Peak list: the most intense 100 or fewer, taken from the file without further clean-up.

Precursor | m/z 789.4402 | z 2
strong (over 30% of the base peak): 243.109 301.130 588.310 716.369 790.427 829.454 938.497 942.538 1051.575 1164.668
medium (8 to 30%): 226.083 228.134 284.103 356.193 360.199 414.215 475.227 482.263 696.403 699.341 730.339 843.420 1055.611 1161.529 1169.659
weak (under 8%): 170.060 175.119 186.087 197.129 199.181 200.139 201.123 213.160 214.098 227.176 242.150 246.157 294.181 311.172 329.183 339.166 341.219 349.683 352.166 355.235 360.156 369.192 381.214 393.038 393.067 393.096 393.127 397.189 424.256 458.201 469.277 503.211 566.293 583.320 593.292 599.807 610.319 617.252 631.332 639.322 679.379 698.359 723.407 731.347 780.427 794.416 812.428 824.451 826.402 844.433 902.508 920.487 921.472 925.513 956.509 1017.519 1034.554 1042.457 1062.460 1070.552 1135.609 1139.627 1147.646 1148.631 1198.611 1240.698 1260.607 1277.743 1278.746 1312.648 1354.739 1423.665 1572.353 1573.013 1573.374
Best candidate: WNILINTLQTSFK (99%)
Modified residues: none | Monoisotopic mass: 1576.8613 Da | Error: +2.9 ppm | Matched intensity: 28% | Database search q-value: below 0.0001 | Neutral mass: 1576.866 Da | Order not fixed by the main ion series: F12-K13
Marked peaks: 294.18 y2, 381.21 y3, 482.26 y4, 610.32 y5, 723.41 y6, 824.45 y7, 938.50 y8, 1051.58 y9, 1164.67 y10, 1277.74 y11, 696.40 y12^2, 301.13 b2, 414.22 b3, 593.29 y5-17, 920.49 y8-18, 921.47 y8-17, 1034.55 y9-17, 1147.65 y10-17, 284.10 b2-17, 397.19 b3-17, 780.43 p-18^2, 311.17 int. INT-18, 329.18 int. INT, 341.22 int. NIL, 1278.75 y11 isotope

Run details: The sample: organism: Treponema phagedenis; material: cell pellet. The protease used was trypsin. Measured on Q Exactive.